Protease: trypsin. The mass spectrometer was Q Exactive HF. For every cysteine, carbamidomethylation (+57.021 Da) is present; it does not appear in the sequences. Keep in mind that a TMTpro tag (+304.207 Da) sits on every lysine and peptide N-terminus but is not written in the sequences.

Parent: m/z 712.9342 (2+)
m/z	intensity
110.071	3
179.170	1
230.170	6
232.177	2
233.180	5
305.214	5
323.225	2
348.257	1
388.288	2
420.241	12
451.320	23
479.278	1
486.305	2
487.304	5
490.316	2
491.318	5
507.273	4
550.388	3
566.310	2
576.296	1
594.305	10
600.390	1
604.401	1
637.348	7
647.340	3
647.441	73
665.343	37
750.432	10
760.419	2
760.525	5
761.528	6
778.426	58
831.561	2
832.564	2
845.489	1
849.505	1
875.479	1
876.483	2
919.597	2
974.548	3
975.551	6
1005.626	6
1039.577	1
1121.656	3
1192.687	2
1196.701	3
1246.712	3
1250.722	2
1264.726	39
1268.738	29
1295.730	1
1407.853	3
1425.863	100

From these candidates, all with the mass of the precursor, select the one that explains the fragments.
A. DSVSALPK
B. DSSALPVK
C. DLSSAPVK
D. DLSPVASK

B fits best.

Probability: 0.99
Fragment annotation:
| m/z | ion |
|---|---|
| 647.441 | y(3) |
| 778.426 | b(5) |
| 665.343 | b(4) |
| 451.320 | y(1) |
| 420.241 | b(1) |
| 750.432 | a(5) |
| 594.305 | b(3) |
| 637.348 | a(4) |
| 1005.626 | y(7) |
| 305.214 | cleaved tag |
| 760.525 | y(4) |
| 507.273 | b(2) |
| 974.548 | b(7) |
| 550.388 | y(2) |
| 566.310 | a(3) |
| 760.419 | b(5)-H2O |
| 831.561 | y(5) |
| 576.296 | b(3)-H2O |
| 875.479 | b(6) |
| 479.278 | a(2) |